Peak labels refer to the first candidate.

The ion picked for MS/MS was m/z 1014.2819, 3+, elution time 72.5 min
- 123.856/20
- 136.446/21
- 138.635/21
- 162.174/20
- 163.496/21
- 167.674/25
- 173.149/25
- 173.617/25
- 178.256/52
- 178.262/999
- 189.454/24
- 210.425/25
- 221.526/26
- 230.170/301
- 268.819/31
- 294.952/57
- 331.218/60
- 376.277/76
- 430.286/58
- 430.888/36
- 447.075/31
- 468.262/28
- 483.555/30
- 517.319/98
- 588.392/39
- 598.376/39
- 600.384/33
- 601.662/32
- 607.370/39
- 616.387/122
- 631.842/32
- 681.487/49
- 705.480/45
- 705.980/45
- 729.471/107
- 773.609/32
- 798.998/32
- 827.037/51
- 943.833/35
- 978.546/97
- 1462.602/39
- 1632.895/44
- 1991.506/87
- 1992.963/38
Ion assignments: y1 +K(+229.16) 376.277, y7 978.546, b1 +(+229.16)-T 331.218, b2 +V 430.286, b3 +S 517.319, b4 +V 616.387, b5 +L 729.471, b9 2+ 705.480, b4-H2O 598.376, a4 588.392, internal-PILK(+229.16) 681.487, intact tag 230.170, b9 2+ M+1 705.980
Proposed peptide: (+229.16)-TVSVLPILK(+229.16)PGSVVVDGPFATEK(+229.16) [0.90]
Formula: C133[13C]12H241N28[15N]3O38; Matched intensity: 36%; Order not fixed by the main ion series: P6-K9, P10-D16, G17-E22

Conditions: Organism(s): Cricetulus griseus. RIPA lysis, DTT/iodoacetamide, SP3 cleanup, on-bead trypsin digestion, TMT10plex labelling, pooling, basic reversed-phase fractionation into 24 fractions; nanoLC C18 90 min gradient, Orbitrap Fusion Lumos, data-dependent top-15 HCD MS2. Sample conditions: tmt channels: CHO-K1-IgG cells, CHL-YN-IgG cells, lung tissue (triplicates); fraction: 23. Protease: trypsin. MS2 spectra: HCD, acquired on Orbitrap Fusion Lumos.